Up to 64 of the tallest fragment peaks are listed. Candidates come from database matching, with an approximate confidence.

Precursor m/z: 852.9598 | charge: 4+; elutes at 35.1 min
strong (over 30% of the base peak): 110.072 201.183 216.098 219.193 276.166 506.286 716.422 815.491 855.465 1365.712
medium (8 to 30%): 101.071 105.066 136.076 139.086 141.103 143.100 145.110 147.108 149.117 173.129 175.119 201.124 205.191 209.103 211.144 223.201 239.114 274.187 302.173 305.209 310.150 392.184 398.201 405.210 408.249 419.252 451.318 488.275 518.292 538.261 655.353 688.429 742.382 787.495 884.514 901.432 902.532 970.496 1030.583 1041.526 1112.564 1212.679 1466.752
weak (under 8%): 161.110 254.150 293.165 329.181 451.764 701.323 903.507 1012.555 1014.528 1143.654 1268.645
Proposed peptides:
- (itraq8)-NSPLVSQLSLYDIAHTPGVAADLSHIETR: 99%
Monoisotopic mass: 3407.7992 Da | Precursor mass error: +3.2 ppm | Bonds covered: 20 of 28 | Protein's organism: Acanthochromis polyacanthus | Precursor neutral mass: 3407.810 Da | Residues the ladder does not order: P3-L4, S9-H15, G18-V19
What each peak is: 101.071 is immonium Q, 110.072 is immonium H, 136.076 is immonium Y, 173.129 is internal LS-CO, 175.119 is y1, 201.124 is internal LS, 209.103 is internal AH, 211.144 is internal PL, 216.098 is internal SQ, 239.114 is internal HT, 254.150 is internal PGV, 276.166 is y2, 305.209 is whole tag, 310.150 is internal AHT, 329.181 is internal SQL, 405.210 is y3, 419.252 is b1, 488.275 is b2-H2O, 506.286 is b2, 518.292 is y4, 655.353 is y5, 688.429 is a4, 716.422 is b4, 742.382 is y6, 787.495 is a5, 815.491 is b5, 855.465 is y7, 884.514 is b6-H2O, 902.532 is b6, 970.496 is y8, 1012.555 is b7-H2O, 1030.583 is b7, 1041.526 is y9, 1112.564 is y10, 1143.654 is b8, 1212.679 is b9-H2O, 1268.645 is y12, 1365.712 is y13, 1466.752 is y14

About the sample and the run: Sample origin: Acanthochromis polyacanthus. Experimental condition: material: whole brain; time: juvenile, 5 weeks old; extract: protein, tryptic peptides, SCX fractionated; mixed channels: control and elevated CO2 (short-term, long-term, inter-generational) for sensitive and tolerant parental phenotypes. Digestion of the proteins employed trypsin. Measured on Q Exactive HF.